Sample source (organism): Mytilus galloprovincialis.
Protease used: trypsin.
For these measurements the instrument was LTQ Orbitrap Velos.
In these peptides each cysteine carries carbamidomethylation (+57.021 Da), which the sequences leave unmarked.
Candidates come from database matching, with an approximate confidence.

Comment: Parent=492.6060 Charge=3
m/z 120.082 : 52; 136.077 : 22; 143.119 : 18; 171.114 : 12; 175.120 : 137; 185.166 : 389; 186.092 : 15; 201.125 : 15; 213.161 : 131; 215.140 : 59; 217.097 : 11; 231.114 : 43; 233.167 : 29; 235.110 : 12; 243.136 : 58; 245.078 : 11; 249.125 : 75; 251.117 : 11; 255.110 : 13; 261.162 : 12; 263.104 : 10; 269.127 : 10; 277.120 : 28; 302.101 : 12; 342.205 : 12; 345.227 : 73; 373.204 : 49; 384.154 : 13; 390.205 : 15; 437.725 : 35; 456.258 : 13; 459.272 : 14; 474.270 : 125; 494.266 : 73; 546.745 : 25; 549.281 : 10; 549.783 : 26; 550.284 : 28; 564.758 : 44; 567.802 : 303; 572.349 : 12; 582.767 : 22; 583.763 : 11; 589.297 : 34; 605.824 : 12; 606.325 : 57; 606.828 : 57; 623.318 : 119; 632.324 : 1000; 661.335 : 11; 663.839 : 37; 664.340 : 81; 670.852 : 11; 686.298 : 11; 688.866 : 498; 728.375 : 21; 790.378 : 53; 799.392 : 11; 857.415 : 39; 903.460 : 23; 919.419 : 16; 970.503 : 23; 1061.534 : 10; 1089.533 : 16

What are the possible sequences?
VLEFLERDEGIR
Probability correct: 0.99
Not ruled out: none

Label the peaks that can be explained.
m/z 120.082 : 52 immonium F; 136.077 : 22 unknown; 143.119 : 18 int(GI-CO); 171.114 : 12 int(GI); 175.120 : 137 y1; 185.166 : 389 a2; 186.092 : 15 unknown; 201.125 : 15 unknown; 213.161 : 131 b2; 215.140 : 59 int(LE-CO); 217.097 : 11 unknown; 231.114 : 43 unknown; 233.167 : 29 int(FL-CO); 235.110 : 12 unknown; 243.136 : 58 int(LE); 245.078 : 11 int(DE); 249.125 : 75 int(EF-CO); 251.117 : 11 unknown; 255.110 : 13 unknown; 261.162 : 12 int(FL); 263.104 : 10 unknown; 269.127 : 10 unknown; 277.120 : 28 int(EF); 302.101 : 12 int(DEG); 342.205 : 12 b3; 345.227 : 73 y3; 373.204 : 49 y6²⁺; 384.154 : 13 unknown; 390.205 : 15 int(LEF); 437.725 : 35 y7²⁺; 456.258 : 13 y4-H2O; 459.272 : 14 unknown; 474.270 : 125 y4; 494.266 : 73 y8²⁺; 546.745 : 25 unknown; 549.281 : 10 unknown; 549.783 : 26 unknown; 550.284 : 28 unknown; 564.758 : 44 unknown; 567.802 : 303 y9²⁺; 572.349 : 12 unknown; 582.767 : 22 unknown; 583.763 : 11 unknown; 589.297 : 34 y5; 605.824 : 12 unknown; 606.325 : 57 unknown; 606.828 : 57 unknown; 623.318 : 119 y10-H2O²⁺; 632.324 : 1000 y10²⁺; 661.335 : 11 unknown; 663.839 : 37 unknown; 664.340 : 81 unknown; 670.852 : 11 unknown; 686.298 : 11 unknown; 688.866 : 498 y11²⁺; 728.375 : 21 y6-NH3; 790.378 : 53 unknown; 799.392 : 11 unknown; 857.415 : 39 y7-NH3; 903.460 : 23 unknown; 919.419 : 16 unknown; 970.503 : 23 y8-NH3; 1061.534 : 10 unknown; 1089.533 : 16 unknown

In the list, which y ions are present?
y1, y3, y4, y5, y6, y7, y8, y9, y10 and y11.

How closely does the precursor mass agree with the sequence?
Against the calculated m/z of 492.5999, the error is +12.3 ppm.